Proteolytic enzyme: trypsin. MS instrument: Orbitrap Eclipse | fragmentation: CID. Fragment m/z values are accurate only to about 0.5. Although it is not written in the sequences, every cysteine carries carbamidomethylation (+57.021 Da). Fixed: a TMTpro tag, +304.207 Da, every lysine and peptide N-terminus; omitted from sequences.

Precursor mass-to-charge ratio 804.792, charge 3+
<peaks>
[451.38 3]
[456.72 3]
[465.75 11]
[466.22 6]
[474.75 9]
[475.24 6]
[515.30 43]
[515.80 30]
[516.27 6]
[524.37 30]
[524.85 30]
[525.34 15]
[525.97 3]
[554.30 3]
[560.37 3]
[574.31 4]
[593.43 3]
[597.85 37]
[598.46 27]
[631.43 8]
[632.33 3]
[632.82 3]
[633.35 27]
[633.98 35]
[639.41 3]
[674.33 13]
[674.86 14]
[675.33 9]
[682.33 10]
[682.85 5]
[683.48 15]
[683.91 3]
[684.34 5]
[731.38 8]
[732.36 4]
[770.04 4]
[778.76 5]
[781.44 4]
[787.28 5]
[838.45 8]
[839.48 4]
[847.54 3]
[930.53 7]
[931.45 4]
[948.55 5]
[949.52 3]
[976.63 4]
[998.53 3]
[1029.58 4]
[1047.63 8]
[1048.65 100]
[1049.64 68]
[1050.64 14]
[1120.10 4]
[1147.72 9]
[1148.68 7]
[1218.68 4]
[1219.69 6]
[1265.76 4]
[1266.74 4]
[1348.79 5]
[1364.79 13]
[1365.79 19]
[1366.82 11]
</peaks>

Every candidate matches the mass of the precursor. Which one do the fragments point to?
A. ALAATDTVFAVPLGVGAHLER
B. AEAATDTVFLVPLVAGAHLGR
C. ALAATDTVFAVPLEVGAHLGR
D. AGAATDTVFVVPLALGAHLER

Answer: A

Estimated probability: 0.99
Peak assignments:
  474.75 b7^2+
  515.80 y10-H2O^2+
  524.85 y10^2+
  554.30 y4
  560.37 b3
  574.31 y11^2+
  597.85 b9^2+
  631.43 b4
  632.33 b4 iso1
  633.35 b10^2+
  682.33 y6
  731.38 b12^2+
  781.44 y7
  838.45 y8
  839.48 y8 iso1
  847.54 b6
  948.55 b7
  949.52 b7 iso1
  998.53 b18^2+
  1029.58 b8-H2O
  1047.63 b8
  1048.65 y10
  1049.64 y10 iso1
  1147.72 y11
  1148.68 y11 iso1
  1218.68 y12
  1265.76 b10
  1266.74 b10 iso1
  1348.79 y13-NH3
  1364.79 b11
  1365.79 y13
  1366.82 y13 iso1